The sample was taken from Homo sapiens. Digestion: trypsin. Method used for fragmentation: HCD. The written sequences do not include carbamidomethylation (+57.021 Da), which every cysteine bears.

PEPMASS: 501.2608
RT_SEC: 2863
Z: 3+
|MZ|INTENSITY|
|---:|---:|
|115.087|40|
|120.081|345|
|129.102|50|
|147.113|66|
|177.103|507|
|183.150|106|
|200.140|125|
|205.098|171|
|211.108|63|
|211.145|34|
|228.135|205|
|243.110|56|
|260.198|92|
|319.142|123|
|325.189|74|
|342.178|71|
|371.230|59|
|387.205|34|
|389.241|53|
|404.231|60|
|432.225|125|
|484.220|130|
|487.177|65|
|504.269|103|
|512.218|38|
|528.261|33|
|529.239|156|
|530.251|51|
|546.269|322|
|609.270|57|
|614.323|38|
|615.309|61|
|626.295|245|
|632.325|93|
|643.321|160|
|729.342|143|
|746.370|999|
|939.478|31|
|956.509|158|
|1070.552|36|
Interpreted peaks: y1 +K 147.113; y2 +L 260.198; y3 +E 389.241; y4 +D 504.269; y5 +Q 632.325; y6 +N 746.370; y8 +PL 956.509; y9 +N 1070.552; b2 +GF 205.098; b3 +N 319.142; b4 +L 432.225; b5 +N 546.269; b6 +P 643.321; y1-H2O 129.102; y3-H2O 371.230; y5-H2O 614.323; y6-NH3 729.342; y8-NH3 939.478; b5-H2O 528.261; b5-NH3 529.239; b6-NH3 626.295; a2 177.103; a4 404.231; int. PL-CO 183.150; int. NL-CO 200.140; int. PL 211.145; int. NL 228.135; int. NQ 243.110; int. LNP 325.189; int. NLN 342.178; int. NQDE 487.177; Imm-F 120.081
Leading candidate: GFNLNPLNQDELK
Assignment confidence: firm
Modified residues: none
Elemental formula: C66H104N18O22
Precursor error: +2.2 ppm
Matched intensity: 91%
Protein match: p53 and DNA damage-regulated protein 1 (PDRG1, Q9NUG6)
Order not fixed by the main ion series: G1-F2